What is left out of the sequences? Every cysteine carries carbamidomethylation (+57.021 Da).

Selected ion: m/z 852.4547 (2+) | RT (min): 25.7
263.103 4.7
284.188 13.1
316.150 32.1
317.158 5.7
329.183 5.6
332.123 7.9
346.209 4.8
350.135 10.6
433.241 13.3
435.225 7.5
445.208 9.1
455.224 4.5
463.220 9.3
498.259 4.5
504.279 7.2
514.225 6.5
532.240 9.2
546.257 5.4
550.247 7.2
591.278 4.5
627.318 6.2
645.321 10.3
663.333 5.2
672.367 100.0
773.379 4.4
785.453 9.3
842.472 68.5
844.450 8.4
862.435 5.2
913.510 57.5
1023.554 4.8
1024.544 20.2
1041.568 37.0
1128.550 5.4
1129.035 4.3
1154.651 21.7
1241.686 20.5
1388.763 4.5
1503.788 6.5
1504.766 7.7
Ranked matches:
#1 TVDFSLQAGLPAASQAK (confidence 99%)
Modifications: none; Explained intensity: 88%; Bonds covered: 12 of 16; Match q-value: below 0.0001; Taxon: Myxococcus xanthus; Observed mass: 1702.895 Da; Order not shown by the fragments: T1-V2, P11-A12, Q15-K17
Fragment annotation: {"263.103": "int DF", "316.150": "b3", "329.183": "y3-NH3", "332.123": "int DFS-H2O", "346.209": "y3", "350.135": "int DFS", "433.241": "y4", "435.225": "a4", "445.208": "b4-H2O", "455.224": "int PAASQ", "463.220": "b4", "504.279": "y5", "532.240": "b5-H2O", "550.247": "b5", "645.321": "b6-H2O", "663.333": "b6", "672.367": "y7", "773.379": "b7-H2O", "785.453": "y8", "842.472": "y9", "862.435": "b8", "913.510": "y10", "1023.554": "y11-H2O", "1024.544": "y11-NH3", "1041.568": "y11", "1154.651": "y12", "1241.686": "y13", "1388.763": "y14", "1503.788": "y15"}

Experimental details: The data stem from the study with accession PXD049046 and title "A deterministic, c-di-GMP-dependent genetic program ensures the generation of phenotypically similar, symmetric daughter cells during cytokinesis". The analysed material came from Myxococcus xanthus. Experimental condition: material: cells; treatment: biotin 100 µM and cephalexin 35 µg/ml; time: 4 h; medium: 1% CTT liquid medium; extract: streptavidin enrichment of biotinylated proteins, on-bead tryptic digest. The enzyme used for digestion was trypsin. Fragment spectra were generated by HCD and measured on Orbitrap Exploris 480.